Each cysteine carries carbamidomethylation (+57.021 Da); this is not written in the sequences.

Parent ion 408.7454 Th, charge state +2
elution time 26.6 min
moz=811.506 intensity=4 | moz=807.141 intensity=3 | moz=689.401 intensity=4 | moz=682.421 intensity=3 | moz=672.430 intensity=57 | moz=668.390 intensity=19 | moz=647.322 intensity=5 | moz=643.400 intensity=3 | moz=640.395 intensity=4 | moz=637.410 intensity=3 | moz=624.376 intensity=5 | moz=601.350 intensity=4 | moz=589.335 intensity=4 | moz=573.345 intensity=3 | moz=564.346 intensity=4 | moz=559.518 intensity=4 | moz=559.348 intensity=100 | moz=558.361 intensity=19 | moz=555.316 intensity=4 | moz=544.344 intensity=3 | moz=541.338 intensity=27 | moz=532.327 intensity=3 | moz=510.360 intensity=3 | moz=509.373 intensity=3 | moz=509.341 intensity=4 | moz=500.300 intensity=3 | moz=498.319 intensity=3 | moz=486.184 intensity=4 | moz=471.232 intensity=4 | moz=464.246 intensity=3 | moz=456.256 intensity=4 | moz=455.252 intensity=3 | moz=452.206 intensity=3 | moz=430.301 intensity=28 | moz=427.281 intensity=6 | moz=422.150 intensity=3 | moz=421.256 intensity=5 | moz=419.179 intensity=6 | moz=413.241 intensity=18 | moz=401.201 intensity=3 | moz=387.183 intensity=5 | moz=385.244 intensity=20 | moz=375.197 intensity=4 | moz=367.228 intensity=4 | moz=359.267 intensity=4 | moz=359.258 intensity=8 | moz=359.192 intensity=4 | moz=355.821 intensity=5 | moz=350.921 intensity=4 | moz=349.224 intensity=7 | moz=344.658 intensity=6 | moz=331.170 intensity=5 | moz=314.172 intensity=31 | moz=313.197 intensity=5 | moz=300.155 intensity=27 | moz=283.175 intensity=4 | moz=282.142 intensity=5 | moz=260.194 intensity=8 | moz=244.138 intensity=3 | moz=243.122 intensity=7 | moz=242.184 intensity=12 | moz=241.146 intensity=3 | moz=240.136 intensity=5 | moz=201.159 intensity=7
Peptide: GSLEAVIK
Match confidence: 99%
Chemical formula: C36H65N9O12
Calculated monoisotopic mass: 815.4753 Da
Share of listed intensity explained: 58%
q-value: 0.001
Protein match: Superoxide dismutase (CCNA_03672, A0A0H3CDZ7)
Residues: 49-56
Stretches of unproven order: G1-S2, I7-K8
Peak assignments:
y2	260.19
y3	359.27
y4	430.30
y5	559.35
y6	672.43
b4	387.18
y2-H2O	242.18
y5-H2O	541.34
b3-H2O	240.14
a4	359.19
int. EAV-H2O	282.14
int. EAV	300.16
int. LEA	314.17
int. SLEA	401.20
int. LEAV	413.24

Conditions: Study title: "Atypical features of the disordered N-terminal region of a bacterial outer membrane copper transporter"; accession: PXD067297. The sample is from Caulobacter vibrioides NA1000. Experimental condition: strain: NA1000; medium: PYE. Protease used: trypsin. Instrument = timsTOF Pro.